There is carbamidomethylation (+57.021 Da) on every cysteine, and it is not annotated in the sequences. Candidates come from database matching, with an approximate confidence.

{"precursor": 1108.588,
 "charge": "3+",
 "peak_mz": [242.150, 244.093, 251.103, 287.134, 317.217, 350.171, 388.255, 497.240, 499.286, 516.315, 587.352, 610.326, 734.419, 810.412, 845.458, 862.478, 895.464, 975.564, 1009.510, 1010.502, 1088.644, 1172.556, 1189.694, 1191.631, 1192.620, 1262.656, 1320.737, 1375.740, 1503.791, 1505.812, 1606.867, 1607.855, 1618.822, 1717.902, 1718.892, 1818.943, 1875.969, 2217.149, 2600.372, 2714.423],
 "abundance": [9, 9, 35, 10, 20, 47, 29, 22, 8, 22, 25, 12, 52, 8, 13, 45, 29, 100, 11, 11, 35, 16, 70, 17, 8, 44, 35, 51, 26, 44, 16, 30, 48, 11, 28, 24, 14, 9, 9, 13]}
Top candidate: SYVFLNPDRVALQDVTGQMTILQFAQAGLK
Posterior probability: 99%
Species: Nitrososphaera viennensis | Order taken from the database: S1-Y2, P7-A11, G28-K30
Identified fragments:
y3+	317.217
y4+	388.255
y5+	516.315
y6+	587.352
y7+	734.419
y8+	862.478
y9+	975.564
y10+	1088.644
y11+	1189.694
y12+	1320.737
y14+	1505.812
y15+	1606.867
y24+	2600.372
y25+	2714.423
b2+	251.103
b3+	350.171
b4+	497.240
b5+	610.326
b11+	1262.656
b12+	1375.740
b13+	1503.791
b14+	1618.822
b15+	1717.902
b16+	1818.943
b17+	1875.969
y5-NH3+	499.286
y8-NH3+	845.458
int. LQ	242.150
int. QD	244.093
int. TGQ	287.134

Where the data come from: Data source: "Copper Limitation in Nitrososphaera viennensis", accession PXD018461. Taxonomy: Nitrososphaera viennensis EN76. The sample: strain: EN76; material: cells; treatment: copper limitation (TETA chelator); time: 13 days; extract: TRIzol protein extract. Proteins were cut into peptides with trypsin. The data come from Q Exactive Plus. Peaks come from MaxQuant's processed lists, in which most multiply charged fragments are given as 1+.